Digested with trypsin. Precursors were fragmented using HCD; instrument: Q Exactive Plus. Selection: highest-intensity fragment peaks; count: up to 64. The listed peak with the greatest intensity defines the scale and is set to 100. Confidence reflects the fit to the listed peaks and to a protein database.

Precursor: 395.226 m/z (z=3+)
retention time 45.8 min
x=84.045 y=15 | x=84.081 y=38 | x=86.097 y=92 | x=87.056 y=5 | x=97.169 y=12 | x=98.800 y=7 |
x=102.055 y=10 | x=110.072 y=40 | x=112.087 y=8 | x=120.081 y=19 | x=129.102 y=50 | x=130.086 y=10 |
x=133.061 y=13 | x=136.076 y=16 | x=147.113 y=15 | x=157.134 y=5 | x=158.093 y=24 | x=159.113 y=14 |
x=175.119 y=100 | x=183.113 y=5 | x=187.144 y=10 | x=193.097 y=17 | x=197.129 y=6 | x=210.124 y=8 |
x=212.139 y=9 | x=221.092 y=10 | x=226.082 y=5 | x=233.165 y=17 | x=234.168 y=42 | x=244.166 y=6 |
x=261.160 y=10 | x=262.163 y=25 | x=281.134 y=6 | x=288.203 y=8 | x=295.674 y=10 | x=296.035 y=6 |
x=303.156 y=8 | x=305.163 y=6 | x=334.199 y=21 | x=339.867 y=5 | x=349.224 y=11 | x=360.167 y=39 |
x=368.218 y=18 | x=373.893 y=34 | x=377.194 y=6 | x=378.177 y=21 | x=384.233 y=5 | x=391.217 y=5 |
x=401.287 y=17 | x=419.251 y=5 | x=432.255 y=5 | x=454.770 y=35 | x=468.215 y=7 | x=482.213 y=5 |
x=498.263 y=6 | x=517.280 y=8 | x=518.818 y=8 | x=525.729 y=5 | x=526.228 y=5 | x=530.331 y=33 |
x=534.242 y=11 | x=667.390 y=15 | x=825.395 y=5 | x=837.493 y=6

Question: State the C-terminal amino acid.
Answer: That is arginine (R).

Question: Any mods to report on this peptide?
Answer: Yes, namely oxidation on M1.

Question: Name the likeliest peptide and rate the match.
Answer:
  M[Oxidation]KAAVHELLR	confident

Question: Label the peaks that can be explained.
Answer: 175.12 -> y1; 288.20 -> y2; 401.29 -> y3; 530.33 -> y4; 667.39 -> y5; 334.20 -> y5²⁺; 837.49 -> y7; 419.25 -> y7²⁺; 454.77 -> y8²⁺; 518.82 -> y9²⁺; 517.28 -> b5; 158.09 -> y1-NH3; 212.14 -> b2-CH4SO; 373.89 -> prec-CH4SO³⁺; 84.05 -> immonium E-H2O; 84.08 -> immonium K-NH3; 86.10 -> immonium L/I; 102.06 -> immonium E; 110.07 -> immonium H; 112.09 -> immonium R-NH3

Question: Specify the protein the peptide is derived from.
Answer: Acetyl-CoA carboxylase, isoform A (Acc, A1Z784), residues 1119 to 1128.

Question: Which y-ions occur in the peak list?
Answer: y1, y2, y3, y4, y5, y7, y8 and y9.